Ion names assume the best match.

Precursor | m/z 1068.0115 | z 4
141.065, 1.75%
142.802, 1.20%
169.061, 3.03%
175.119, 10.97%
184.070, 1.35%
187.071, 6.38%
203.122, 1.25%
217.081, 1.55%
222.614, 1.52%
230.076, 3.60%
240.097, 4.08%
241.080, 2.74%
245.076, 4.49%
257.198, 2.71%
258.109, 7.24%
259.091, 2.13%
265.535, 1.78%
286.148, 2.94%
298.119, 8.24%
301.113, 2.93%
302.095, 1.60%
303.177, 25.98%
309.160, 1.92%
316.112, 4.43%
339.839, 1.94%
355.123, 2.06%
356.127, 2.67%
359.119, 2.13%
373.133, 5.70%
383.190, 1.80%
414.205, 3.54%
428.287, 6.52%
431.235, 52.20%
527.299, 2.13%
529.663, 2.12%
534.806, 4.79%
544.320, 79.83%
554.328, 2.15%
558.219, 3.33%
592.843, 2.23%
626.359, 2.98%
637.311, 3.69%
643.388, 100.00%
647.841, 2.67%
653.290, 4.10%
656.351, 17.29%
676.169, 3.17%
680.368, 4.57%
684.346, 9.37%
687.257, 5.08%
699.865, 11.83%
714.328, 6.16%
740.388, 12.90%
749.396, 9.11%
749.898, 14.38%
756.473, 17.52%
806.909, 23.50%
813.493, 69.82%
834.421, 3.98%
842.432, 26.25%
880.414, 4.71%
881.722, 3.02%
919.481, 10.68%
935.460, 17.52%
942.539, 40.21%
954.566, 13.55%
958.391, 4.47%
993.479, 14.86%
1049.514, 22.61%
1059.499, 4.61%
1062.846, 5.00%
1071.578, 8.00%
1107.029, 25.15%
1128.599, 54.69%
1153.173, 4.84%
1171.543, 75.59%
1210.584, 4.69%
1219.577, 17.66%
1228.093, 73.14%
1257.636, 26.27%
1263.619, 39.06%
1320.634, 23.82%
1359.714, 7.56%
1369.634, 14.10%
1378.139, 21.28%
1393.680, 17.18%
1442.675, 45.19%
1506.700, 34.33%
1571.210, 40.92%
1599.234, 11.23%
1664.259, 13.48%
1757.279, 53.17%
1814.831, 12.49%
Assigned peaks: y1 +R (175.119), y2 +Q (303.177), y3 +Q (431.235), y4 +L (544.320), y5 +V (643.388), y6 +I (756.473), y7 +G (813.493), y8 +E (942.539), y9 +E (1071.578), y10 +G (1128.599), y11 +E (1257.636), y16 (1814.831), b2 +KK (257.198), b5 +PAE (554.328), b9 (954.566), b10++ +N (534.806), b12++ +NE (656.351), b13++ +S (699.865), b14++ +V (749.396), b15++ +D (806.909), b16++ +A (842.432), b18++ +GE (935.460), b20++ +DL (1049.514), b21++ +D (1107.029), b22++ +E (1171.543), b23++ +I (1228.093), b24++ +A (1263.619), b25++ +N (1320.634), b26++ +D (1378.139), b27++ +E (1442.675), b28++ +Q (1506.700), b29++ +E (1571.210), b31++ +GE (1664.259), b33++ +EG (1757.279), y2-NH3 (286.148), y3-NH3 (414.205), y4-NH3 (527.299), y5-NH3 (626.359), y12-H2O++ (684.346), b12-NH3++ (647.841), b14-H2O++ (740.388), b23-NH3++ (1219.577), b26-NH3++ (1369.634), int(DA) (187.071), int(ES) (217.081), int(ND) (230.076), int(EQ-H2O) (240.097), int(EE-H2O) (241.080), int(ED) (245.076), int(EQ) (258.109), int(EE) (259.091), int(AND) (301.113), int(EGE) (316.112), int(DEQ-H2O) (355.123), int(NDE) (359.119), int(DEQ) (373.133), b14++ isotope (749.898)
Candidate: KKPAESSLLNNESVDAGEDLDEIANDEQEGEEGIVLQQR
Confidence: near certain
Monoisotopic mass: 4268.0204 Da; Error: -0.8 ppm; Explained intensity: 88%; Bond coverage: 29 of 38; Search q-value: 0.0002; Protein's organism: Arabidopsis thaliana; Order not shown by the fragments: P3-E5, S6-L9, N11-E12, G17-E18, D19-L20

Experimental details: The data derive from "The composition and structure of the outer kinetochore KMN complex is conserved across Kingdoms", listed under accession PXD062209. organism=Arabidopsis thaliana. Experimental condition: material: cell suspension culture; extract: GSrhino affinity purification, on-bead digest. The protease here was trypsin. Spectrometer: Q Exactive.